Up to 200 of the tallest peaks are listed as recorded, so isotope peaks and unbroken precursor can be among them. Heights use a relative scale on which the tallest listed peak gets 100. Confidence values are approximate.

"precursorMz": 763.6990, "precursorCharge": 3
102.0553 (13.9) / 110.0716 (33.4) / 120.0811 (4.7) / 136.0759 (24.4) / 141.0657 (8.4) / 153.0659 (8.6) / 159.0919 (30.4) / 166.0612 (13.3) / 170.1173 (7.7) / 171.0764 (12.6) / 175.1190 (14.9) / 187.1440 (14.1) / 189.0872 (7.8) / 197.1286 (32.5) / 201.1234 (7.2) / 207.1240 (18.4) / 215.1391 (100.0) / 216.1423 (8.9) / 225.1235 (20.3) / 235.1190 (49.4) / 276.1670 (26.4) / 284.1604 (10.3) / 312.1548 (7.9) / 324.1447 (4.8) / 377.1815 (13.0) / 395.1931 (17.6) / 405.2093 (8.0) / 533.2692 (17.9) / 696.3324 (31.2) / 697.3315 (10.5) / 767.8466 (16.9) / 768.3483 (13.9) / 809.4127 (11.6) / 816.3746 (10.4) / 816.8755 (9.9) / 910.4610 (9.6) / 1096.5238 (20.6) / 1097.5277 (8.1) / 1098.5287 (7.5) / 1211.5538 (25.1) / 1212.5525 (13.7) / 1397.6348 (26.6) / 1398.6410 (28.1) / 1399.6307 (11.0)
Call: ELSTLNPHWDGETLYQETR (confident)
Modified residues: none
Chemical formula: C100H149N27O35
Calculated monoisotopic mass: 2288.0709 Da
Cleavages seen: 12 of 18
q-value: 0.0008
Protein's organism: Rattus norvegicus
Neutral mass: 2288.075 Da
Order not fixed by the main ion series: E1-N6, G11-E12
Peak assignments:
y1+ 175.1190
y2+ 276.1670
y3+ 405.2093
y4+ 533.2692
y5+ 696.3324
y6+ 809.4127
y7+ 910.4610
y9+ 1096.5238
y10+ 1211.5538
y11+ 1397.6348
y12++ 767.8466
y13++ 816.3746
b2-H2O+ 225.1235
b3-H2O+ 312.1548
a1+ 102.0553
a2+ 215.1391
internal-ST-H2O 171.0764
internal-ST 189.0872
internal-LS 201.1234
internal-PH-CO 207.1240
internal-PH 235.1190
internal-HW 324.1447
imm. H 110.0716
imm. Y 136.0759
imm. W 159.0919
a2+ isotope 216.1423
y5+ isotope 697.3315
y12++ isotope 768.3483
y13++ isotope 816.8755
y9+ isotope 1097.5277
y9+ 2nd isotope 1098.5287
y10+ isotope 1212.5525
y11+ isotope 1398.6410

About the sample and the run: The sample was obtained from Rattus norvegicus. Sample conditions: method: nanoLC-MS/MS, data-dependent acquisition, label-free. Digestion: trypsin.